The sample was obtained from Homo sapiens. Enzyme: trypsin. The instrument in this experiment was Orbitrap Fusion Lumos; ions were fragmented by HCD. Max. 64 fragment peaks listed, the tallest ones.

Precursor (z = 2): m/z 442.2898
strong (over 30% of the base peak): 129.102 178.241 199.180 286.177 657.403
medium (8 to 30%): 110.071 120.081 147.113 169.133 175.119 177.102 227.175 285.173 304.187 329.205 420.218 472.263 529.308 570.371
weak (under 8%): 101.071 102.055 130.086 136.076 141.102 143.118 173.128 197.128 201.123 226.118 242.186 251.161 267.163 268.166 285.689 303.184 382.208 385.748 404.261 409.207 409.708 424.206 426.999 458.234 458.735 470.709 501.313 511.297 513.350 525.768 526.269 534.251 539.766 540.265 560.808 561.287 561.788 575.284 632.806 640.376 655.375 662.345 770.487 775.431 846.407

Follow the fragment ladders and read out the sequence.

The precursor, m/z 442.2898 with charge state 2+, has neutral mass 882.565 Da.

y fragments, read from the C-terminus, starting with one water and one proton (19.018):
y1 147.113: +128.095 = K
y 513.350: +366.237 = a stretch of undetermined residues
y 570.371: +57.021 = G
y 657.403: +87.032 = S
y 770.487: +113.084 = L/I
Final y -> MH+: 113.09 = L/I

Reading, N- to C-terminus: LLSG{366.237}K (unresolved stretches are given as masses). L = Leu or Ile.

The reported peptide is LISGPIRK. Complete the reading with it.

366.237 Da is PIR, whose residues add up to 366.238.
Calculated mass 882.565 Da; observed 882.565 Da.

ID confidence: high
Assigned peaks:
m/z 657.403: y6
m/z 199.180: a2
m/z 129.102: y1-H2O
m/z 227.175: b2
m/z 570.371: y5
m/z 329.205: y6++
m/z 147.113: y1
m/z 385.748: y7++
m/z 268.166: int(GPI)
m/z 770.487: y7
m/z 513.350: y4
m/z 130.086: y1-NH3
m/z 640.376: y6-NH3
m/z 285.689: y5++